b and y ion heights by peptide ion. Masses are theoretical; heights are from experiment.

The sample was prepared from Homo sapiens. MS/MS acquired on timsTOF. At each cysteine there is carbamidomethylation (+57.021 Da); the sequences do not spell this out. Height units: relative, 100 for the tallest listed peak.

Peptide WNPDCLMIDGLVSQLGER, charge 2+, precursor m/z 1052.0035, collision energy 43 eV
301.1295   68% b(2)
304.1616   47% y(2)
361.1830   52% y(3)
474.2671   57% y(4)
513.2092   95% b(4)
602.3256   36% y(5)
673.2399   21% b(5)
689.3577   100% y(6)
786.3239   54% b(6)
788.4261   69% y(7)
901.5101   22% y(8)
917.3644   41% b(7)
958.5316   56% y(9)
1030.4485   36% b(8)
1073.5586   22% y(10)
1145.4755   75% b(9)
1186.6426   42% y(11)
1202.4969   62% b(10)
1317.6831   20% y(12)
1414.6494   29% b(12)
1430.7672   14% y(13)

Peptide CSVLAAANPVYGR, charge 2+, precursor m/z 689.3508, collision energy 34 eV
232.1404   11% y(2)
248.0699   15% b(2)
347.1384   56% b(3)
395.2037   8% y(3)
460.2224   20% b(4)
494.2722   7% y(4)
531.2595   16% b(5)
591.3250   43% y(5)
602.2966   6% b(6)
673.3338   9% b(7)
705.3679   49% y(6)
776.4050   55% y(7)
787.3767   11% b(8)
847.4421   71% y(8)
884.4294   6% b(9)
918.4792   100% y(9)
983.4979   8% b(10)
1031.5632   42% y(10)
1130.6317   21% y(11)
1146.5612   5% b(11)
1217.6637   2% y(12)

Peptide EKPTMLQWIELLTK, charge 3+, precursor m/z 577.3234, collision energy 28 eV
248.1605   74% y(2)
361.2445   46% y(3)
414.7178   52% b(7)++
451.7709   73% y(7)++
456.2453   37% b(4)
474.3286   39% y(4)
515.8002   87% y(8)++
587.2858   28% b(5)
603.3712   52% y(5)
700.3698   30% b(6)
716.4553   100% y(6)
828.4284   42% b(7)
902.5346   36% y(7)
1014.5077   19% b(8)
1030.5931   32% y(8)

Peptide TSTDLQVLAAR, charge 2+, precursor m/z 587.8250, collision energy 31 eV
246.1561   12% y(2)
290.1347   6% b(3)
317.1932   28% y(3)
405.1616   19% b(4)
430.2773   34% y(4)
518.2457   14% b(5)
529.3456   45% y(5)
646.3043   11% b(6)
657.4042   100% y(6)
745.3727   13% b(7)
770.4883   49% y(7)
858.4567   9% b(8)
885.5153   23% y(8)
929.4938   13% b(9)
986.5629   35% y(9)
1073.5950   8% y(10)

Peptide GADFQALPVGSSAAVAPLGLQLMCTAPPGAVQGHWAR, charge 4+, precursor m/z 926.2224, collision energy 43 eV
246.1561   24% y(2)
391.1612   64% b(4)
427.2250   20% y(7)++
432.2354   69% y(3)
519.2198   27% b(5)
539.7807   57% y(10)++
588.3071   100% y(11)++
590.2569   46% b(6)
623.8256   66% y(12)++
626.3157   31% y(5)
703.3409   52% b(7)
754.3648   23% y(14)++
754.3743   36% y(6)
800.3937   26% b(8)
819.8850   24% y(15)++
853.4427   26% y(7)
876.4271   62% y(16)++
899.4622   19% b(9)
924.4799   21% y(8)
940.4564   49% y(17)++
1025.5092   40% y(19)++
1078.5541   16% y(10)
1082.0511   41% y(20)++
1130.5476   64% b(12)
1130.5775   40% y(21)++
1166.0961   34% y(22)++
1175.6068   44% y(11)
1201.5848   22% b(13)
1215.6302   30% y(23)++
1246.6439   40% y(12)
1251.1488   35% y(24)++
1272.6219   54% b(14)
1286.6674   43% y(25)++
1347.6917   17% y(13)
1442.7274   16% b(16)
1500.2708   32% y(30)++
1507.7223   24% y(14)
1539.7802   43% b(17)

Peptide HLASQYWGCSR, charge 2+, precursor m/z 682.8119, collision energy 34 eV
251.1503   100% b(2)
409.2194   61% b(4)
479.2031   37% y(4)
537.2780   88% b(5)
665.2824   61% y(5)
828.3458   31% y(6)
886.4206   79% b(7)
956.4043   24% y(7)
1043.4364   24% y(8)
1103.4728   31% b(9)
1114.4735   18% y(9)

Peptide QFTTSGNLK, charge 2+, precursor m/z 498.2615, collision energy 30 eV
260.1969   62% y(2)
377.1819   55% b(3)
431.2613   100% y(4)
478.2296   48% b(4)
619.3409   68% y(6)
720.3887   44% y(7)
736.3260   46% b(7)
867.4570   45% y(8)

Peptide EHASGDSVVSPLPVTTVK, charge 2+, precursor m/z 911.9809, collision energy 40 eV
267.1088   97% b(2)
338.1459   100% b(3)
347.2289   56% y(3)
425.1779   73% b(4)
482.1994   78% b(5)
644.3978   54% y(6)
684.2584   37% b(7)
783.3268   67% b(8)
854.5346   52% y(8)
882.3952   31% b(9)
941.5666   38% y(9)
969.4272   54% b(10)
1040.6350   50% y(10)
1179.5641   73% b(12)
1226.7355   20% y(12)
1375.6852   59% b(14)

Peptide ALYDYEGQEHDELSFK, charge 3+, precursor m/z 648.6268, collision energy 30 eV
294.1812   33% y(2)
381.2133   25% y(3)
438.2165   50% y(7)++
463.2187   24% b(4)
494.2973   25% y(4)
502.7378   21% y(8)++
566.7671   42% y(9)++
595.2778   75% y(10)++
623.3399   11% y(5)
626.2820   37% b(5)
659.7991   100% y(11)++
661.2702   16% b(11)++
738.3668   12% y(6)
741.3308   44% y(12)++
798.8442   68% y(13)++
825.8495   47% b(14)++
875.4258   29% y(7)
880.3759   94% y(14)++
936.9180   32% y(15)++
1132.5270   16% y(9)
1189.5483   23% y(10)
1318.5909   29% y(11)